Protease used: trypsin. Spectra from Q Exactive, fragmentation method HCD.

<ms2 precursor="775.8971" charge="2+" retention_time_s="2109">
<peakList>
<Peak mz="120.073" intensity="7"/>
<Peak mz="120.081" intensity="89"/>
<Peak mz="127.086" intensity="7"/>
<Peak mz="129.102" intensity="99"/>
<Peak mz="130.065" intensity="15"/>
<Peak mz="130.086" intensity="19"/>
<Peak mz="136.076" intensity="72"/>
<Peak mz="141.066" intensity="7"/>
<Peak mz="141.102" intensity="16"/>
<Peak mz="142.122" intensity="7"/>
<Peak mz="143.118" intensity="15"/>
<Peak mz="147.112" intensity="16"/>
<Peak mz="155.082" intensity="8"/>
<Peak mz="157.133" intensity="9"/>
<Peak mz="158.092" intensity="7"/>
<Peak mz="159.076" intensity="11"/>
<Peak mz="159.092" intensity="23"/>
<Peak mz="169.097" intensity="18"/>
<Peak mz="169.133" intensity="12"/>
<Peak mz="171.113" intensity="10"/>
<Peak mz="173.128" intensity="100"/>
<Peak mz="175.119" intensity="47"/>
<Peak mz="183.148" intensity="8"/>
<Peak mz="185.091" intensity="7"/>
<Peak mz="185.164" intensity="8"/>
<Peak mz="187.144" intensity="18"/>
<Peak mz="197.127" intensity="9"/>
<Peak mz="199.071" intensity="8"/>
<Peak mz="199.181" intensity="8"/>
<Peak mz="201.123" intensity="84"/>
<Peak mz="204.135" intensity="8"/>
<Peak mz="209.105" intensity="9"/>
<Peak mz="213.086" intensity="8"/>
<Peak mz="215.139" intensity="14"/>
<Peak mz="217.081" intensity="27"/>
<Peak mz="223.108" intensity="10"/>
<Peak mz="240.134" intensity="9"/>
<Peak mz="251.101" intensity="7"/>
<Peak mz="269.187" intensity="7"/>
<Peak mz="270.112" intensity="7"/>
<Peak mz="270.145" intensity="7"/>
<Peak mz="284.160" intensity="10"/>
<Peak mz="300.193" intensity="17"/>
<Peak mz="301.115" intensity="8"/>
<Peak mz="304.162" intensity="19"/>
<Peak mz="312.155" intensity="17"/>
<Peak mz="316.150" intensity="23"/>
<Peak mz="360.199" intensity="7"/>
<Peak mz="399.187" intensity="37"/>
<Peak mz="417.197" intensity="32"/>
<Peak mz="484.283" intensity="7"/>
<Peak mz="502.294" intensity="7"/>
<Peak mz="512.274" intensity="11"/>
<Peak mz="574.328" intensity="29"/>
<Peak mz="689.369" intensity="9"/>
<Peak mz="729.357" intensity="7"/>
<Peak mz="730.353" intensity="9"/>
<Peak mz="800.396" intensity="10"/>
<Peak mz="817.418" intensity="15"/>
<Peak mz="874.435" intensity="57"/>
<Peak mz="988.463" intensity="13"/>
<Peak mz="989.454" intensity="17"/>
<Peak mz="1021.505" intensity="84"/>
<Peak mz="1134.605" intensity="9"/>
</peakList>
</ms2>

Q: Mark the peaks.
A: 175.12 [y1 +R], 360.20 [y3 +AN], 574.33 [y5 +TL], 817.42 [y8 +GAD], 874.44 [y9 +G], 1021.51 [y10 +F], 201.12 [b2 +SL], 316.15 [b3 +D], 417.20 [b4 +T], 158.09 [y1-NH3], 800.40 [y8-NH3], 399.19 [b4-H2O], 512.27 [b5-H2O], 173.13 [a2], 187.14 [int(TI-CO)], 197.13 [int(TI-H2O)], 199.07 [int(DT-H2O)], 215.14 [int(TI)], 217.08 [int(DT)], 301.12 [int(GGAD)], 120.08 [imm(F)]

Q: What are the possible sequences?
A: SLDTIFGGADTLANR (0.99)

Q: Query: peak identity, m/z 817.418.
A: m/z 817.418 is due to y8, that is, the last 8 residues (GADTLANR), charge 1+.

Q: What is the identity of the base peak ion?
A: m/z 173.128 corresponds to a2, i.e. the first 2 residues (SL), charge 1+, minus CO.

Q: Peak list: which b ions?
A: b2, b3 and b4.

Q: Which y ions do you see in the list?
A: y1, y3, y5, y8, y9 and y10.